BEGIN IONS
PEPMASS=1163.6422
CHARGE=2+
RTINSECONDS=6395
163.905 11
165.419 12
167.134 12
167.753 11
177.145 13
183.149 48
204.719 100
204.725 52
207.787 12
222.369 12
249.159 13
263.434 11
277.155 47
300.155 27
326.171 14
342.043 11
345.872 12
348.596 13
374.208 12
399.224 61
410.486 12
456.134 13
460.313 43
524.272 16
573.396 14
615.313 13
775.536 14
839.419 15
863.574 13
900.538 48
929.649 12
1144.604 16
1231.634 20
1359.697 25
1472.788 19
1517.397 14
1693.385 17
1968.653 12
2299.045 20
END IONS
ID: IADVLTQLLQSEDPTELTIVK (strong)
Molecular formula: C103H176N24O36; Calculated mass: 2325.2679 Da
Fragment assignments: 300.155 (b3); 399.224 (b4); 460.313 (y4); 573.396 (y5); 900.538 (y8); 1144.604 (y10); 1231.634 (y11); 1359.697 (y12); 1472.788 (y13)

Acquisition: Digestion enzyme: trypsin. Tandem mass spectra were obtained on Q Exactive.